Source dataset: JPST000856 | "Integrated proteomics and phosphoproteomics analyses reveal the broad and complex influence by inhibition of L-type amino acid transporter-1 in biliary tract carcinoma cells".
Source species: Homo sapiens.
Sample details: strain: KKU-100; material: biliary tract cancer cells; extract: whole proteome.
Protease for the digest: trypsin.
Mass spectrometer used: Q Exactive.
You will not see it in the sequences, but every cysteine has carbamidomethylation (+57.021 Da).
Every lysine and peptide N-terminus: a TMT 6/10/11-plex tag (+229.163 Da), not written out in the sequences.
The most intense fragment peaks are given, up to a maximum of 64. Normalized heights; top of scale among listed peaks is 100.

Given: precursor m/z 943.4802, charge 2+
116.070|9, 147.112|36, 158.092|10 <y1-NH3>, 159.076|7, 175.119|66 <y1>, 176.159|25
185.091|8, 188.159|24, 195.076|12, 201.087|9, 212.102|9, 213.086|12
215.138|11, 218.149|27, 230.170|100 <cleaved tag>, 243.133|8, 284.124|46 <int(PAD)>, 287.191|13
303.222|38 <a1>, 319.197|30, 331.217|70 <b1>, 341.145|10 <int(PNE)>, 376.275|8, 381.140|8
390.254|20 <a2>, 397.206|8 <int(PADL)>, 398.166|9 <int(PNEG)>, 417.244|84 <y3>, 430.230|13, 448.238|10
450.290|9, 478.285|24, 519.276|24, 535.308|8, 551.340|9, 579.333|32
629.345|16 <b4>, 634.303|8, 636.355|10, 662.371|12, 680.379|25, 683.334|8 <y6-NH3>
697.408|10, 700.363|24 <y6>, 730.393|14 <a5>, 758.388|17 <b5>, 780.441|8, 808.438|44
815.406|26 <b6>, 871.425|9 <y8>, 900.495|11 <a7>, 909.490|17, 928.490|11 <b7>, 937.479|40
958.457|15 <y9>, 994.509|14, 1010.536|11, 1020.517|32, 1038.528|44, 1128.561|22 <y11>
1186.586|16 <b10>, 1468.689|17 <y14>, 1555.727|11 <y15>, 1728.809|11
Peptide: TSPNEGLSGNPADLER, probability 0.99
Chemical formula: C75[13C]4H129N22[15N]O30
Calculated mass: 1884.9380 Da
Precursor mass error: +4.1 ppm
Cleavages seen: 10 of 15
Organism: Homo sapiens
Observed mass: 1884.946 Da